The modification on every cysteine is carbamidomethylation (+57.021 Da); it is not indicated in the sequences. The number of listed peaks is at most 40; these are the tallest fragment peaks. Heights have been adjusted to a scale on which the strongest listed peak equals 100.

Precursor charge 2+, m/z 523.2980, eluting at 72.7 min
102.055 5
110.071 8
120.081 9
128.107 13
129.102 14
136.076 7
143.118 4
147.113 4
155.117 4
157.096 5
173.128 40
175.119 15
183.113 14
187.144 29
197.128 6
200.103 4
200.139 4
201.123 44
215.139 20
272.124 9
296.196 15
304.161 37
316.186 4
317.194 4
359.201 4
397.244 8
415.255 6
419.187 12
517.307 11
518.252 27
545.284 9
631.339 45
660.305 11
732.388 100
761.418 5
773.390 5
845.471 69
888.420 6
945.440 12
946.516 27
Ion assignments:
- y1 +R, 175.119
- y2 +E, 304.161
- y3 +D, 419.187
- y4 +V, 518.252
- y5 +L, 631.339
- y6 +T, 732.388
- y7 +I, 845.471
- y8 +T, 946.516
- b2 +VT, 201.123
- b4 +IT, 415.255
- b2-H2O, 183.113
- b3-H2O, 296.196
- b4-H2O, 397.244
- a2, 173.128
- internal-TI-CO, 187.144
- internal-TI-H2O, 197.128
- internal-TI, 215.139
- internal-TIT, 316.186
- imm E, 102.055
Possible identities: {"VTITLVDER": "99%"}
Monoisotopic mass: 1044.5815 Da
Precursor mass error: -0.1 ppm
Share of listed intensity explained: 77%
Bonds covered: 8 of 8
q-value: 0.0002
Neutral mass: 1044.581 Da
Order taken from the database: none
Likely interfering peptide: VGDIDWSPR/2 at m/z 522.76, with b2 157.096, b3 272.124, y3 359.201, y4 545.284, y5 660.305, y6 773.390, y7 888.420, y8 945.440

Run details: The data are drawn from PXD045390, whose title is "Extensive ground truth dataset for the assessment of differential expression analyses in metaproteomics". The digesting enzyme was trypsin. Spectra from Orbitrap Exploris 480, fragmentation method HCD.